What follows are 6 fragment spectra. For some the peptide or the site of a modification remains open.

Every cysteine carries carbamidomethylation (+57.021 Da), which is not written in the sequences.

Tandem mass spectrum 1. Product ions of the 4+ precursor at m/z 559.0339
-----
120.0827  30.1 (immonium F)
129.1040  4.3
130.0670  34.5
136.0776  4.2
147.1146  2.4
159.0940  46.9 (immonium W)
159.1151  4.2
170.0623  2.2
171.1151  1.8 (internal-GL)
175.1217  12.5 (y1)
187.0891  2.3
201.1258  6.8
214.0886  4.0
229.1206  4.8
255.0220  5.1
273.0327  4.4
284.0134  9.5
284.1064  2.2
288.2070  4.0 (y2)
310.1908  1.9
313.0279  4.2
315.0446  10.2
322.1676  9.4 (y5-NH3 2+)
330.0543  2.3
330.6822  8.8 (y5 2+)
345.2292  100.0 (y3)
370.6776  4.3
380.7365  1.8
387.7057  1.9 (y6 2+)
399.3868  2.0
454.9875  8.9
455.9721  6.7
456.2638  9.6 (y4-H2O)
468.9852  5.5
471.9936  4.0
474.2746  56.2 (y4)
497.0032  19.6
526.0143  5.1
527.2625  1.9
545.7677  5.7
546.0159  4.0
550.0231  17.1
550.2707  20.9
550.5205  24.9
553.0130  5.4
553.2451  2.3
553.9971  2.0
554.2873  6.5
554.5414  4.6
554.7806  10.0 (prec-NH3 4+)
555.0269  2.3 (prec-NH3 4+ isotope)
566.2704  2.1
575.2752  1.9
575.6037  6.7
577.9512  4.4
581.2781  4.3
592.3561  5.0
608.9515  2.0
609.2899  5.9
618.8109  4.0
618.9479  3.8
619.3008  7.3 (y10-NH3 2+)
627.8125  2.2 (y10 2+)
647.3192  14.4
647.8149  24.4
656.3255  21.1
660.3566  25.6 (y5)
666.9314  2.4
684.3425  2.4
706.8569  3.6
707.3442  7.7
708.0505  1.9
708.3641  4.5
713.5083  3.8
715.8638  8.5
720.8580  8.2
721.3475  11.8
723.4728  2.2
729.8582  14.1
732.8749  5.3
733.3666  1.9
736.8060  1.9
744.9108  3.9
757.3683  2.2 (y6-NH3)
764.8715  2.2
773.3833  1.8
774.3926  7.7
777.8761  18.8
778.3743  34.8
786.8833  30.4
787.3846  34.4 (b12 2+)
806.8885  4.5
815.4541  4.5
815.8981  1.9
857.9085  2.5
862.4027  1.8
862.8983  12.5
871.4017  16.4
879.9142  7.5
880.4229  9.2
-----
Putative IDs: {"[+43.0058]-DIQKHKWFEGFNWEGLR": "90%"}
Bond coverage: 7 of 16
Neutral mass: 2232.106 Da

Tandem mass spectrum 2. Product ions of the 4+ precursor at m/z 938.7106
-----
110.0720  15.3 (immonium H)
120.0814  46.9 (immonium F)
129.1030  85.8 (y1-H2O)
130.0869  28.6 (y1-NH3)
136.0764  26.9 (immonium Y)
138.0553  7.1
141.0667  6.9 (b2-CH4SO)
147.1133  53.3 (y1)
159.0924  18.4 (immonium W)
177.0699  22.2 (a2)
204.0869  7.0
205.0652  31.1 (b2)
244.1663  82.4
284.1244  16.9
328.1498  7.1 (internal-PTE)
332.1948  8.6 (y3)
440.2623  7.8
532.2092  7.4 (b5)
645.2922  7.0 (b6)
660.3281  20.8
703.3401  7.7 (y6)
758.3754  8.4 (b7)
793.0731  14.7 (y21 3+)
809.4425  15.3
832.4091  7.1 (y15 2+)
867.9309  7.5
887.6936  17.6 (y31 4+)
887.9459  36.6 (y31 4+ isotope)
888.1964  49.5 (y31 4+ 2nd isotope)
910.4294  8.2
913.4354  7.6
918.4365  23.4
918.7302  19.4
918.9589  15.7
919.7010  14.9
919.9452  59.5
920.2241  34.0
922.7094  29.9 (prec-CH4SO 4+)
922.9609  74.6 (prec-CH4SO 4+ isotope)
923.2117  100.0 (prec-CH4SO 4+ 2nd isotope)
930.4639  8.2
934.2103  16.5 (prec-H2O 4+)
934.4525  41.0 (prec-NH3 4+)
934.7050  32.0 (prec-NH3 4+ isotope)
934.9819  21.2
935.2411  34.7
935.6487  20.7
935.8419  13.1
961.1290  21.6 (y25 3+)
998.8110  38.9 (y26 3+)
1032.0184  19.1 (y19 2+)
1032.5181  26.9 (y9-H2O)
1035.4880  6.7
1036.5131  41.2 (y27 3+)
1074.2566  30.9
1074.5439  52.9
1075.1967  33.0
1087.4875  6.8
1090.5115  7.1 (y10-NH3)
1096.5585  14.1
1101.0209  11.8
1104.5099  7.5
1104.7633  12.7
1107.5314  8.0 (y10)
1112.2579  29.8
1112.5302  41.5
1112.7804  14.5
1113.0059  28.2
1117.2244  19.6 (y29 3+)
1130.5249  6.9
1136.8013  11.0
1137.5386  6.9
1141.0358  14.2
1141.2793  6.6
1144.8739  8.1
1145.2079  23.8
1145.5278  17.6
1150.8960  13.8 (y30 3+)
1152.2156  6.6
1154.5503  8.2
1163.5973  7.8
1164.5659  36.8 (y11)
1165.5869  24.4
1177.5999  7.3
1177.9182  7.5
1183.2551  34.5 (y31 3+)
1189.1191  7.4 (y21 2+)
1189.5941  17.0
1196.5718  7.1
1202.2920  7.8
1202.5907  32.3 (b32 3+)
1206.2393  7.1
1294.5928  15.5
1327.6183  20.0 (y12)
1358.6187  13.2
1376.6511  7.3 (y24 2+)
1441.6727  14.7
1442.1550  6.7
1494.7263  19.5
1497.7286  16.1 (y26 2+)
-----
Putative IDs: {"M[+15.9949]GPTELLIEMEDWKGDKVKAHYGGFTVQNEANK": "99%"}
Bond coverage: 17 of 32
Neutral mass: 3750.813 Da

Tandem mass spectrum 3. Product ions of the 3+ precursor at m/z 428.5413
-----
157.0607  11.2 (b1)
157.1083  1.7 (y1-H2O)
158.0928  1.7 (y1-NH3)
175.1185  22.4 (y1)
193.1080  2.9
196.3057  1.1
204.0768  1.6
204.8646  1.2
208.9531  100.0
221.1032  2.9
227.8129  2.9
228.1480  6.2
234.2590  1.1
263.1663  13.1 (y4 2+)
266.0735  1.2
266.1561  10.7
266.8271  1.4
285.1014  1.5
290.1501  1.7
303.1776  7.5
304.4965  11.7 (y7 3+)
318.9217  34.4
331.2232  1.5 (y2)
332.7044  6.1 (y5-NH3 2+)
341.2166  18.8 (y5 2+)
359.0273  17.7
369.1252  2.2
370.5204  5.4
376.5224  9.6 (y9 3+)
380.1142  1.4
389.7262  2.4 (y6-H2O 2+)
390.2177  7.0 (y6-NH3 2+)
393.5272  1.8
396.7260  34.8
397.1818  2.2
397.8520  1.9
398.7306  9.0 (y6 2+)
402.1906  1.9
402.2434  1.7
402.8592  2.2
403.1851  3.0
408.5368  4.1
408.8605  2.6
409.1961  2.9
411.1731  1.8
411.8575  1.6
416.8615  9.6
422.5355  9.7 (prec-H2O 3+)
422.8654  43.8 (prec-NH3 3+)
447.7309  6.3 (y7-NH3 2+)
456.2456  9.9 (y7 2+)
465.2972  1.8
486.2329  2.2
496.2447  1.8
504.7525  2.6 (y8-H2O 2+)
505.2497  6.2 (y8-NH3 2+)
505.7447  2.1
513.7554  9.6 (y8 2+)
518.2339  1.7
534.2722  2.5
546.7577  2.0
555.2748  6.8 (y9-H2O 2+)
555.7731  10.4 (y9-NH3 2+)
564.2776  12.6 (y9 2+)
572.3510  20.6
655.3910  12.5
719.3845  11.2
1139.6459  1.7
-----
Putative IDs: {"[+42.0106]-NTDDDRPPRR": "99%"}
Bond coverage: 8 of 9
Neutral mass: 1282.602 Da

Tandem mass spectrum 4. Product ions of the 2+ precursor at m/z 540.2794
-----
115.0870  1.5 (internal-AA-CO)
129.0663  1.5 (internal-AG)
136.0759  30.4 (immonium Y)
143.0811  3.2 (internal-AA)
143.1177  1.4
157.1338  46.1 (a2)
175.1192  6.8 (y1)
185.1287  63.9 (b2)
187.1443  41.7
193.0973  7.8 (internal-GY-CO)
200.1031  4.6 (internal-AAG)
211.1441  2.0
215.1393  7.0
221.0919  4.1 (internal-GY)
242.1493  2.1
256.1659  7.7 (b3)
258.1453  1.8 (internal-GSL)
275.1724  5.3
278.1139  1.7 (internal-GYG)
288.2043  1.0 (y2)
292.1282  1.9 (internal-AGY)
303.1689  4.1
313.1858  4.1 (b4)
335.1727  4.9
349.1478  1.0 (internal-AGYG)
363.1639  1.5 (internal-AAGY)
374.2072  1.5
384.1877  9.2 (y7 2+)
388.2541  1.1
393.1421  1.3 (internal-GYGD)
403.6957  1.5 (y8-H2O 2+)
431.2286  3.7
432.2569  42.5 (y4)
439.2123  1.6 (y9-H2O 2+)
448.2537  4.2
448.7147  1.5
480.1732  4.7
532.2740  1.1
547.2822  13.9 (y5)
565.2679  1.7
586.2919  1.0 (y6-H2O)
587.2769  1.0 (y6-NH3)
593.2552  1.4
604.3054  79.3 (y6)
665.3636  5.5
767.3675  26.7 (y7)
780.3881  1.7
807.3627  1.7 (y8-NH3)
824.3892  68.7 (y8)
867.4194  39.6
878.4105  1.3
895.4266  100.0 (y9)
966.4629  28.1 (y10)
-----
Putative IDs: {"LAAGYGDGSLR": "99%"}
Bond coverage: 9 of 10
Neutral mass: 1078.544 Da

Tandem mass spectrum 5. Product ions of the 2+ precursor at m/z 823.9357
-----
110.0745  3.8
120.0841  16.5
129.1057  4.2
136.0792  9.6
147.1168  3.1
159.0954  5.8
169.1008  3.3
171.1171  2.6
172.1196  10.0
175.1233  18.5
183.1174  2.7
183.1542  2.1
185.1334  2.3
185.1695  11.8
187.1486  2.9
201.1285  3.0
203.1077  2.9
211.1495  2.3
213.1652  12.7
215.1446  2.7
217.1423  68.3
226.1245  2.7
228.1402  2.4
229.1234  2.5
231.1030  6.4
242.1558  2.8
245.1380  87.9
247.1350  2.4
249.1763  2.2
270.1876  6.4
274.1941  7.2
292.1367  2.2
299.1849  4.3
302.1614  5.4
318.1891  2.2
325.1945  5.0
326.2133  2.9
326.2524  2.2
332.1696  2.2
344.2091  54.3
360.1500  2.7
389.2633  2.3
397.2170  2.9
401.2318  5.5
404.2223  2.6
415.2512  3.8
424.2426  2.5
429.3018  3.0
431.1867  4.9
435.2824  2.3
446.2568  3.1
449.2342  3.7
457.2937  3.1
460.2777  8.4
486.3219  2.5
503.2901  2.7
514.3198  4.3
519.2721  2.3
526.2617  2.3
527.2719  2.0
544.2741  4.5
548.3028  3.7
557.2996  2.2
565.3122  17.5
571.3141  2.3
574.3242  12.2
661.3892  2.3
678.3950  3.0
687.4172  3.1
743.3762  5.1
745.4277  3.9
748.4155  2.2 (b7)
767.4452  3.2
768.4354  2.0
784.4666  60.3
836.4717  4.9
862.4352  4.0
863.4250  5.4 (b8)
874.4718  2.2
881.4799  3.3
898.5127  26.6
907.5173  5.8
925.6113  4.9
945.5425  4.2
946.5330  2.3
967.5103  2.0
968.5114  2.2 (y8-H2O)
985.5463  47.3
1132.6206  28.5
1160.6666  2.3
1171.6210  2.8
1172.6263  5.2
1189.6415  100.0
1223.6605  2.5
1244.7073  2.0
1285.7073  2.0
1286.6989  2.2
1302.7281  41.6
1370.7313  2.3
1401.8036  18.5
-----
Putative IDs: {"MIVLGFSN[+0.9840]PINWVR": "35%", "MIVLGFSNPINWVR as its M+1 isotope": "25%"}
Neutral mass: 1645.857 Da

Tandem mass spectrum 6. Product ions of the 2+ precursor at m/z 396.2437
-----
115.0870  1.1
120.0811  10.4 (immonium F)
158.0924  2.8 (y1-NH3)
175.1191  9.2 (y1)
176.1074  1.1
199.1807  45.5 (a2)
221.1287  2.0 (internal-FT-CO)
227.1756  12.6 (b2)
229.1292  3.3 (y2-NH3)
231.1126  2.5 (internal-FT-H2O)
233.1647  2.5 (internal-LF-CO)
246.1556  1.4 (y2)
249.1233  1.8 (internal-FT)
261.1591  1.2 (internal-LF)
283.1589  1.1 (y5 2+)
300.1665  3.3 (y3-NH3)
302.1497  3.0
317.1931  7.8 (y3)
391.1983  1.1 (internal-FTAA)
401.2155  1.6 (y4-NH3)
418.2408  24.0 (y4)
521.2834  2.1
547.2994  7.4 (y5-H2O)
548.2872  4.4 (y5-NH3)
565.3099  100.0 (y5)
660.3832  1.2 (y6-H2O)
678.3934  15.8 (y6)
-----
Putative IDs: {"LLFTAAR": "95%"}
Bond coverage: 6 of 6
Neutral mass: 790.473 Da

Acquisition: Sample origin: Homo sapiens. Protease for the digest: trypsin. The data were collected using HCD fragmentation.